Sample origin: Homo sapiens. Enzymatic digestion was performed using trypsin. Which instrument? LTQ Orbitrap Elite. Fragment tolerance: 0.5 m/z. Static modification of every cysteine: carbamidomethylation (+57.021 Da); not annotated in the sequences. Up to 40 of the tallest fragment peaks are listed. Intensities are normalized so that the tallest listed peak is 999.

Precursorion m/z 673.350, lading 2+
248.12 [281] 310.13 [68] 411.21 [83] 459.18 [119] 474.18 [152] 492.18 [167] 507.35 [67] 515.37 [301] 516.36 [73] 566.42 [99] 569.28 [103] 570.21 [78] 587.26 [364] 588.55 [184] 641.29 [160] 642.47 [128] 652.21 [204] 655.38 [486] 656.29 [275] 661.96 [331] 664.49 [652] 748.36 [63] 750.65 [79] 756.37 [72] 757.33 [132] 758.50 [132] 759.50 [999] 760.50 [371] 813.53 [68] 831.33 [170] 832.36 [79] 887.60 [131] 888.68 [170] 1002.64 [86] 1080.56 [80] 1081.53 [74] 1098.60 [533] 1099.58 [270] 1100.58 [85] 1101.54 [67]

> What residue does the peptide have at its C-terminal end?
K = lysine.

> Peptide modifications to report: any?
Yes, the peptide has a SILAC label on K12.

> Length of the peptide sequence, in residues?
It contains 12 residues.

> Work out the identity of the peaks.
248.12 y2 +PK[Label:2H(4)]; 515.37 y5 +PAV; 759.50 y7 +PF; 887.60 y8 +Q; 1002.64 y9 +D; 566.42 y10^2 +E; 459.18 b4; 587.26 b5 +Q; 831.33 b7 +PF; 1098.60 b10 +PAV; 569.28 b5-H2O; 813.53 b7-H2O; 1080.56 b10-H2O; 664.49 prec-H2O^2; 516.36 y5 iso1; 760.50 y7 iso1; 832.36 b7 iso1; 1099.58 b10 iso1

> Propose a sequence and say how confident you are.
VDEDQPFPAVPK[Label:2H(4)] [0.99]

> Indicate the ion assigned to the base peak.
At m/z 759.50 the ion is y7, which denotes the last 7 residues (PFPAVPK), charge 1+.

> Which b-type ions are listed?
b4, b5, b7 and b10.

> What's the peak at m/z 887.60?
mz=887.60; ion=y8; description=the last 8 residues (QPFPAVPK), charge 1+